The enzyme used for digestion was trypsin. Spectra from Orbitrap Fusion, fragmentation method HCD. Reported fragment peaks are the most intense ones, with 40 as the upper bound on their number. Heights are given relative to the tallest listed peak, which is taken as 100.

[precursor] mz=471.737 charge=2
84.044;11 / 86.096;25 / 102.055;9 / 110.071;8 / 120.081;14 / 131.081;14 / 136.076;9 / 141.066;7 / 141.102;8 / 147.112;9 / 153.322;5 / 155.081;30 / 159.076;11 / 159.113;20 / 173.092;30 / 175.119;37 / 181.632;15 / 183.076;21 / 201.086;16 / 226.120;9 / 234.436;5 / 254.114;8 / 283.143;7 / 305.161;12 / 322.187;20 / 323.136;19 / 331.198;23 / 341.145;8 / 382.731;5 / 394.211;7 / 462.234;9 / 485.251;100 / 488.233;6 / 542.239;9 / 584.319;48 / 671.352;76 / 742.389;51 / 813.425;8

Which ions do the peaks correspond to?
[(175.119, "y(1)"), (322.187, "y(2)"), (485.251, "y(3)"), (584.319, "y(4)"), (671.352, "y(5)"), (742.389, "y(6)"), (813.425, "y(7)"), (201.086, "b(2)"), (305.161, "y(2)-NH3"), (183.076, "b(2)-H2O"), (254.114, "b(3)-H2O"), (341.145, "b(4)-H2O"), (102.055, "a(1)"), (173.092, "a(2)"), (131.081, "AS-CO internal"), (141.066, "AS-H2O internal"), (159.076, "AS internal"), (84.044, "immonium E-H2O"), (120.081, "immonium F"), (136.076, "immonium Y")]

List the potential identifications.
EAASVYFR
Probability: 0.99

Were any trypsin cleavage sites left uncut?
It has none.

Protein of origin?
Tetratricopeptide repeat (TPR)-like superfamily protein (TRAPPC8, F4KCR0), residues 432 to 439 (shared; other genes: 4).

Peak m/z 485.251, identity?
The m/z 485.251 peak is y(3), meaning the last 3 residues (YFR), charge 1+.